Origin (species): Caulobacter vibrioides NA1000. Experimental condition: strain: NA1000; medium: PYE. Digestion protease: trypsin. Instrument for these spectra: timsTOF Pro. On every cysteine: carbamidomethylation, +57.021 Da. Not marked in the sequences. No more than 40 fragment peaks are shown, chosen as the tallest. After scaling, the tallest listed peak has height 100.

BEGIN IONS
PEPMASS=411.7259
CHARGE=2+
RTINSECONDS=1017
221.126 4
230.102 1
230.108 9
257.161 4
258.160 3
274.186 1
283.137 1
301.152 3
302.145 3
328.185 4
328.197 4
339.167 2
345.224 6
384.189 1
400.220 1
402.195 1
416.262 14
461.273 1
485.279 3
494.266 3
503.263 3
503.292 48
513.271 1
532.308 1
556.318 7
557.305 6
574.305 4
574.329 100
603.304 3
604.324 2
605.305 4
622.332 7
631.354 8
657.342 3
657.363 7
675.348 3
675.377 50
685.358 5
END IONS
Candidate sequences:
1) FTASAAVR	confident
Chemical formula: C36H59N11O11
Matched intensity: 78%
Cleavages seen: 6 of 7
Measured neutral mass: 821.437 Da
Residues whose order the peaks leave open: V7-R8
Fragment matches:
| m/z | ion |
|---|---|
| 221.126 | a2 |
| 257.161 | y2-NH3 |
| 274.186 | y2 |
| 301.152 | internal ASAA |
| 328.197 | y3-NH3 |
| 345.224 | y3 |
| 416.262 | y4 |
| 485.279 | y5-H2O |
| 503.292 | y5 |
| 556.318 | y6-H2O |
| 557.305 | y6-NH3 |
| 574.329 | y6 |
| 657.363 | y7-H2O |
| 675.377 | y7 |